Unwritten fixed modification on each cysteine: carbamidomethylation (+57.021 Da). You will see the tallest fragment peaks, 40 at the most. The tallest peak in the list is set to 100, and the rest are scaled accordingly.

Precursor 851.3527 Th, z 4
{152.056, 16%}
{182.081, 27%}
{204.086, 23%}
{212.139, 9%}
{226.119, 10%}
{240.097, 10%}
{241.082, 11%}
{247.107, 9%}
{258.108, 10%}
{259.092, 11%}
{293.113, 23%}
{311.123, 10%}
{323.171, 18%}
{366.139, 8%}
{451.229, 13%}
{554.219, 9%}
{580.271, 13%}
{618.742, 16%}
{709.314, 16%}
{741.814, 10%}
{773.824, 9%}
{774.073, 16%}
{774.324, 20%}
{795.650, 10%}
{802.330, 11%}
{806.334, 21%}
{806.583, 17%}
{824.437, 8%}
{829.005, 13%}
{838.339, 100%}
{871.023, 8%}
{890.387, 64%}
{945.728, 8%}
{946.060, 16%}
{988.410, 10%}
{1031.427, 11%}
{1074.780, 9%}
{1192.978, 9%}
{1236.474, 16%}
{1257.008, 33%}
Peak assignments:
* 838.339 = b22+++
* 890.387 = y7
* 1257.008 = b22++
* 182.081 = y1
* 293.113 = y2-H2O
* 323.171 = int(QPP)
* 946.060 = b25+++ iso1
* 1236.474 = b11
* 618.742 = b11++
* 709.314 = int(PPQQEE)
* 451.229 = int(QQPP)
* 580.271 = int(PPQQE)
* 241.082 = int(EE-H2O)
* 259.092 = int(EE)
* 1031.427 = b27+++
* 226.119 = int(QP)
* 988.410 = b26+++
* 795.650 = b21+++
* 240.097 = int(EQ-H2O)
* 258.108 = int(EQ)
* 311.123 = y2
* 554.219 = b5
* 1192.978 = b21++
* 945.728 = b25+++
Sequences that fit:
1. ASEEHEGHTEEPEAEEQAHEQQPPQQEEY, 90%
PTMs: none
Calculated monoisotopic mass: 3401.3828 Da
Backbone bonds with an ion: 8 of 28
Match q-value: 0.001
Neutral mass: 3401.382 Da
Cleavage: one end was not made by the enzyme
Order not shown by the fragments: A1-H5, E6-E11, P12-Q21, P23-Q25

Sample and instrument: Protein cleavage by trypsin. Precursor fragmentation: HCD.